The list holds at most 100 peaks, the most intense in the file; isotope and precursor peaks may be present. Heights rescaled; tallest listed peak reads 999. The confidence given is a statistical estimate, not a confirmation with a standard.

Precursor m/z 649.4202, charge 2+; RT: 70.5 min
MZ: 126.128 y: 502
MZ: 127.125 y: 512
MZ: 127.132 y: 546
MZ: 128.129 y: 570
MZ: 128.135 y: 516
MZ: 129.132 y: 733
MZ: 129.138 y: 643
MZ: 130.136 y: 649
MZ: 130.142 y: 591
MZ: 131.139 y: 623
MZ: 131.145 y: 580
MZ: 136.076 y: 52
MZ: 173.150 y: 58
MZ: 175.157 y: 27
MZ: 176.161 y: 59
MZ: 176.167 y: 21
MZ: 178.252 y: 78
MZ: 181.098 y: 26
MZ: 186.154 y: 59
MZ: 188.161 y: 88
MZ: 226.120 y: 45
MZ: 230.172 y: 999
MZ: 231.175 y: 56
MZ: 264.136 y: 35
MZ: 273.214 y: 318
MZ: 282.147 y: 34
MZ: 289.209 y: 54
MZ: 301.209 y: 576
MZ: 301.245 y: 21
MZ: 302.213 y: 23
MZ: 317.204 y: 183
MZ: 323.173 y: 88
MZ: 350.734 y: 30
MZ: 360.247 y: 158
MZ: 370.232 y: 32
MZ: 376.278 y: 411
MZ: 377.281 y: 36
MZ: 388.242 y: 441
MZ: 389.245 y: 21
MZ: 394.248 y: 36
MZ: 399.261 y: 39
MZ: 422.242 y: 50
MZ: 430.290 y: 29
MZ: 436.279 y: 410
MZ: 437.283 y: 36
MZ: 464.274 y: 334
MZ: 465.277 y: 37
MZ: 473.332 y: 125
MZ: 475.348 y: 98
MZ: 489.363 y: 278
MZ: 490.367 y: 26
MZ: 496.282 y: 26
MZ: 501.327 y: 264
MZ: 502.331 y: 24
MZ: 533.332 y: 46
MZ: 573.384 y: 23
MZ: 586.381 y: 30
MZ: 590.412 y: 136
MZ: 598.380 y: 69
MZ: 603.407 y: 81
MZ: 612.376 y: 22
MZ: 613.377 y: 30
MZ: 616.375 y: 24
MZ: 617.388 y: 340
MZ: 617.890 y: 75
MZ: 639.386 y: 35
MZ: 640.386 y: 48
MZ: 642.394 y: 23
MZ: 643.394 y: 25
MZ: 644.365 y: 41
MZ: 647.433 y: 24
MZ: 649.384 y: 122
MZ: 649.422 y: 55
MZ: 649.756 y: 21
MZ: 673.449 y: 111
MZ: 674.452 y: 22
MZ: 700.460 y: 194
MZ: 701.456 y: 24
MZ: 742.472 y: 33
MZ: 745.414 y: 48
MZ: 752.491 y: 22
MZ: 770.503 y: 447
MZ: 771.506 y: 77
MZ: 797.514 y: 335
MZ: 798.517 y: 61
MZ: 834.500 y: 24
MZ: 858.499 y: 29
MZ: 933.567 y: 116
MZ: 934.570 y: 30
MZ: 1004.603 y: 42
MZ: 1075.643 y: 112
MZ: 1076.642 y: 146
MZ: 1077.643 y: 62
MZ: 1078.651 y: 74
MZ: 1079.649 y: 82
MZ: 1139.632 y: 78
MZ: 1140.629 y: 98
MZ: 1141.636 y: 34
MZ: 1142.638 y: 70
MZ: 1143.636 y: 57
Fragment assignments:
376.278 → y1 +K(+229.16)
475.348 → y2 +V
603.407 → y3 +Q
700.460 → y4 +P
350.734 → y4^2
797.514 → y5 +P
399.261 → y5^2
317.204 → b1 +(+229.16)-S
388.242 → b2 +A
501.327 → b3 +L
598.380 → b4 +P
586.381 → y3-17
370.232 → b2-18
289.209 → a1
360.247 → a2
473.332 → a3
649.422 → precursor^2
323.173 → internal PPQ
422.242 → internal PPQV
230.172 → cleaved tag
126.128 → tag reporter
127.125 → tag reporter
127.132 → tag reporter
128.129 → tag reporter
128.135 → tag reporter
129.132 → tag reporter
129.138 → tag reporter
130.136 → tag reporter
130.142 → tag reporter
131.139 → tag reporter
131.145 → tag reporter
231.175 → cleaved tag iso1
377.281 → y1 iso1
389.245 → b2 iso1
502.331 → b3 iso1
798.517 → y5 iso1
First choice: (+229.16)-SALPPQVK(+229.16) 99%
Modifications: a TMT 6/10/11-plex tag on the N-terminus and a TMT 6/10/11-plex tag on K8; Monoisotopic mass: 1296.8171 Da; Precursor error: +6.7 ppm; Matched intensity: 65%; Bonds covered: 7 of 7; Taxon: Desulfitobacterium hafniense; Order taken from the database: none

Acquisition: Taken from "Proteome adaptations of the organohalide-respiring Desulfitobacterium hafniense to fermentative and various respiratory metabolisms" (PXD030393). Sample: Desulfitobacterium hafniense DCB-2. Digestion protease: trypsin. Mass spectrometer: Orbitrap Fusion Lumos. Fragmentation method: HCD.